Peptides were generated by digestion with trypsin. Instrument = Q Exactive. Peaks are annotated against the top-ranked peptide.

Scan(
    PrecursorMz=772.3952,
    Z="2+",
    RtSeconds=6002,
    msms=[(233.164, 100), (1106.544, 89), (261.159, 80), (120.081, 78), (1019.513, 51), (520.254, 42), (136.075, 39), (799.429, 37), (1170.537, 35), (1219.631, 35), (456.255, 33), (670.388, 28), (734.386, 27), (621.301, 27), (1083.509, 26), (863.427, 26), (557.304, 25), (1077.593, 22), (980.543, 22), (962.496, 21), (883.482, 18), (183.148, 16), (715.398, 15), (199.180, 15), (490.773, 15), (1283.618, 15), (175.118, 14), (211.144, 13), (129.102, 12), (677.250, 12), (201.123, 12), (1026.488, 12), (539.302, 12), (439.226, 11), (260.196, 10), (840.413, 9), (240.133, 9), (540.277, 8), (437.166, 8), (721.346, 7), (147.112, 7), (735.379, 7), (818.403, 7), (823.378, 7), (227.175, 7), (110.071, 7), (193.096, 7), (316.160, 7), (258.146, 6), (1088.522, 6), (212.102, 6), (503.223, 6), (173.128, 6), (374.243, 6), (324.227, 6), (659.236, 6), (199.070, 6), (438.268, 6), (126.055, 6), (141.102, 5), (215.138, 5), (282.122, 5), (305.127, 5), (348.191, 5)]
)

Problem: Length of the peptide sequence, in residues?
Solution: The peptide has 13 residues.

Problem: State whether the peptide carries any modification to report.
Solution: Affirmative: oxidation on M12.

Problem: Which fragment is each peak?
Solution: 120.08 immonium F; 136.08 immonium Y; 173.13 int LS-CO; 175.12 y1; 201.12 int LS; 215.14 int LT; 233.16 a2; 240.13 int LSG-H2O; 258.15 int LSG; 261.16 b2; 305.13 y2-NH3; 348.19 int FLS; 374.24 b3; 437.17 int SGYE; 456.26 y4-CH4SO; 503.22 y4-NH3; 520.25 y4; 557.30 y5-CH4SO; 621.30 y5; 670.39 y6-CH4SO; 734.39 y6; 799.43 y7-CH4SO; 863.43 y7; 962.50 y8-CH4SO; 1019.51 y9-CH4SO; 1026.49 y8; 1083.51 y9; 1106.54 y10-CH4SO; 1170.54 y10; 1219.63 y11-CH4SO; 1283.62 y11

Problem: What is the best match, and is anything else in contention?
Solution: LFLSGYELTPTM(+15.99)R
Estimated confidence: 0.99